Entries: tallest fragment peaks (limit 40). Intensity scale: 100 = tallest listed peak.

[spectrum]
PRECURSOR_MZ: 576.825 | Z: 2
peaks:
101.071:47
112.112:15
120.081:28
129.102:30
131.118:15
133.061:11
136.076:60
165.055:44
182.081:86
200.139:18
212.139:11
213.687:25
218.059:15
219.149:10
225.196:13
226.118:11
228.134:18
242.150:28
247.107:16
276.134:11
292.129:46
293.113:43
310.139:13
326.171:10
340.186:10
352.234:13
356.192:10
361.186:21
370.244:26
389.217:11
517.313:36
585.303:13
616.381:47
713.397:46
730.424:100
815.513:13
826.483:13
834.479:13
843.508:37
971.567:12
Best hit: KLQFVNLQY (confidence 0.99)
Share of listed intensity explained: 75%; Bond coverage: 6 of 8; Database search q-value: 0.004; Neutral mass: 1151.635 Da; Termini: one end was not made by the enzyme
Peak annotations:
730.424	b6
182.081	y1
136.076	Y immonium
101.071	Q immonium
616.381	b5
292.129	y2-18
713.397	b6-17
293.113	y2-17
843.508	b7
517.313	b4
242.150	internal LQ
120.081	F immonium
370.244	b3
361.186	internal FVN
228.134	internal NL
200.139	internal NL-28
310.139	y2
815.513	a7
826.483	b7-17
352.234	b3-18
971.567	b8
276.134	internal QF
389.217	internal LQF
356.192	internal NLQ

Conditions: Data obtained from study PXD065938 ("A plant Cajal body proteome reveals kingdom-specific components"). organism=Nicotiana benthamiana. Recorded for this sample: material: leaf; extract: streptavidin-enriched biotinylated proteins; treatment: biotin labelling; method: Q Exactive HF, top7; pooled peak list. Proteins were cut into peptides with trypsin. Where isotope peaks gave a fragment's charge, it was converted to its singly charged m/z.